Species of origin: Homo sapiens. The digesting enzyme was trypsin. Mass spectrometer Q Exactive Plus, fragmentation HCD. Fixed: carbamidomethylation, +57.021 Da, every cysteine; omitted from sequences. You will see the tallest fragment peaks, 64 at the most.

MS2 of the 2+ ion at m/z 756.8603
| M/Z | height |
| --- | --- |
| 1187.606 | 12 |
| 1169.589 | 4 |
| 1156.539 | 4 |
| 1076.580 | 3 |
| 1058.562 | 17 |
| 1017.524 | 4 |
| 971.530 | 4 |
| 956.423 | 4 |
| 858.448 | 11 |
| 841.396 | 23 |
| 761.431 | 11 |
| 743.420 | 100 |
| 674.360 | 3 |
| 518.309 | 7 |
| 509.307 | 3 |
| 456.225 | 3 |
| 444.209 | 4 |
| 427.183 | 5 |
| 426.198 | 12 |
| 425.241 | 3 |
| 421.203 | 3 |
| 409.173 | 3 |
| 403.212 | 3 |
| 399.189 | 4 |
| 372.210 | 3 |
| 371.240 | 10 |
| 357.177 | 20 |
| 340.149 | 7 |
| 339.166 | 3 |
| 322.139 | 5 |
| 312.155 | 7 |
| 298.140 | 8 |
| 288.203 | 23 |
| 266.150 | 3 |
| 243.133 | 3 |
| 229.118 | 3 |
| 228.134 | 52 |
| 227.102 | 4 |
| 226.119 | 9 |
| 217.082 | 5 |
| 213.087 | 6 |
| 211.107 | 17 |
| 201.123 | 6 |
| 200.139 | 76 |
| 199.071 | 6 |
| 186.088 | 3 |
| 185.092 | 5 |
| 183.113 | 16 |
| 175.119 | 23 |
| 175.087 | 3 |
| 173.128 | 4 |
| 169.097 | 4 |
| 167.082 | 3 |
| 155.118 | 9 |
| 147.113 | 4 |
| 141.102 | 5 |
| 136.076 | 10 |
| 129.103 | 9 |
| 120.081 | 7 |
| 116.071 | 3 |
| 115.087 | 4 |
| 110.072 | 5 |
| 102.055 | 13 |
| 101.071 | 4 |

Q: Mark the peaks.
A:
  175.119 y1
  288.203 y2
  841.396 y6
  421.203 y6++
  956.423 y7
  1156.539 y9
  228.134 b2
  357.177 b3
  444.209 b4
  371.240 y3-H3PO4
  518.309 y4-H3PO4
  743.420 y6-H3PO4
  372.210 y6-H3PO4++
  858.448 y7-H3PO4
  971.530 y8-H3PO4
  1058.562 y9-H3PO4
  1187.606 y10-H3PO4
  211.107 b2-NH3
  339.166 b3-H2O
  340.149 b3-NH3
  426.198 b4-H2O
  427.183 b4-NH3
  200.139 a2
  173.128 int SI-CO
  183.113 int SI-H2O
  185.092 int DP-CO
  199.071 int ES-H2O
  201.123 int SI
  213.087 int DP
  217.082 int ES
  226.119 int PQ
  229.118 int ID
  243.133 int LE
  101.071 imm(Q)
  102.055 imm(E)
  120.081 imm(F)

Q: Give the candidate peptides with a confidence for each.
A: NLESIDPQFT(+79.97)IR, probability 99%